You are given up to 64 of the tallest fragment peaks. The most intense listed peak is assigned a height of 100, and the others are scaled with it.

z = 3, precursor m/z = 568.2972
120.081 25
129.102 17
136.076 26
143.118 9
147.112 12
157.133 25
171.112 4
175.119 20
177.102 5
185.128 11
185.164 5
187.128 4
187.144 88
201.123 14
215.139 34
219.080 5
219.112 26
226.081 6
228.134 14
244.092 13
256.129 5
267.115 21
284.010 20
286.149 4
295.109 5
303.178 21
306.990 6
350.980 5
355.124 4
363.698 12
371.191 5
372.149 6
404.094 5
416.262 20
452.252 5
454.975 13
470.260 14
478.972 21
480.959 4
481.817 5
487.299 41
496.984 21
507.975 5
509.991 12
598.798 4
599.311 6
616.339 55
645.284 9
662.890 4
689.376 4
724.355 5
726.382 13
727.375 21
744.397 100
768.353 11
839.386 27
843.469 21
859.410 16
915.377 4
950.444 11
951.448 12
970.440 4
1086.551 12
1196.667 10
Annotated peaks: y1 (175.119); y2 (303.178); y3 (416.262); y4 (487.299); y6 (744.397); y7 (843.469); b2 (215.139); b8 (859.410); b10 (1086.551); y2-NH3 (286.149); y6-H2O (726.382); y6-NH3 (727.375); y6-H2O^2 (363.698); y10-H2O^2 (598.798); b4-H2O (371.191); b5-H2O (470.260); b6-NH3 (599.311); a2 (187.144); internal AL-CO (157.133); internal AL (185.128); internal LS (201.123); internal NE-H2O (226.081); internal VQ (228.134); internal NE (244.092); internal QNE (372.149)
Candidates, best first:
#1 TLSSVQNEVQEALQR selected as M+1 (fairly high)
Chemical formula: C70H120N22O27
Theoretical neutral mass: 1700.8693 Da
Matched intensity: 54%
Bonds covered: 8 of 14
Source protein: Nucleoprotein TPR (TPR, P12270)
Organism: Homo sapiens
Residues the ladder does not order: T1-L2, S3-E8

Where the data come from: This sample is of Homo sapiens origin. Protease: trypsin. How were the ions fragmented? By HCD.